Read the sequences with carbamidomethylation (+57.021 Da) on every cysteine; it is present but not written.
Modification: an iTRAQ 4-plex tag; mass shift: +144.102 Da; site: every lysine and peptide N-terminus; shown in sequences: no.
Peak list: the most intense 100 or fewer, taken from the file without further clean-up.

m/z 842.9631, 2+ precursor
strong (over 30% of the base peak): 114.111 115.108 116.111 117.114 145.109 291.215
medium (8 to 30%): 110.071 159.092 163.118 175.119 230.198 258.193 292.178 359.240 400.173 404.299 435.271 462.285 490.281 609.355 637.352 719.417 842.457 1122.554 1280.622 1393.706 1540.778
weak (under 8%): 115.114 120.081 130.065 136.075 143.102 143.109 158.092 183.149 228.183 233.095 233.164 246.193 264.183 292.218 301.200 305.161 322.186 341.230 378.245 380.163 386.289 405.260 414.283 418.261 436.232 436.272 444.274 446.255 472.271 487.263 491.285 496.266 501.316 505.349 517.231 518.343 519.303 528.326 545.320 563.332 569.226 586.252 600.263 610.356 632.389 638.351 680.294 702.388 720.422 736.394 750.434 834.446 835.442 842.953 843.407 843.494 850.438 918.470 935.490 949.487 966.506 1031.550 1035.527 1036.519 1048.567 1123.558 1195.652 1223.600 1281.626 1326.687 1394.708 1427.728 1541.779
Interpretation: LTMFLTDSNNIK (99%)
Modifications: only the fixed ones; Elemental formula: C69[13C]6H125N17[15N]2O22S; Calculated monoisotopic mass: 1683.9109 Da; Source protein: Lysine--tRNA ligase (Kars1, Q99MN1); Protein positions: 552-563
Explained peaks: 114.111 (tag reporter), 115.108 (tag reporter), 115.114 (tag reporter), 116.111 (tag reporter), 117.114 (tag reporter), 120.081 (immonium F), 145.109 (intact tag), 230.198 (a1), 233.095 (int(TM)), 258.193 (b1), 291.215 (y1), 292.218 (y1+i), 341.230 (b2-18), 359.240 (b2), 380.163 (int(TMF)), 386.289 (y2-18), 404.299 (y2), 462.285 (a3), 472.271 (b3-18), 490.281 (b3), 491.285 (b3+i), 501.316 (y3-17), 518.343 (y3), 609.355 (a4), 610.356 (a4+i), 632.389 (y4), 637.352 (b4), 638.351 (b4+i), 702.388 (y5-17), 719.417 (y5), 720.422 (y5+i), 750.434 (b5), 834.446 (y6), 835.442 (y6+i), 918.470 (y7-17), 935.490 (y7), 966.506 (b7), 1031.550 (y8-17), 1035.527 (b8-18), 1048.567 (y8), 1195.652 (y9), 1326.687 (y10), 1427.728 (y11)

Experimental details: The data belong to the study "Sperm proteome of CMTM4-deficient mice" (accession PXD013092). Biological source: Mus musculus. Experimental condition: material: sperm; itraq mix: Cmtm4 knockout and wild type. The protein sample was treated with trypsin for digestion. Instrument: Q Exactive.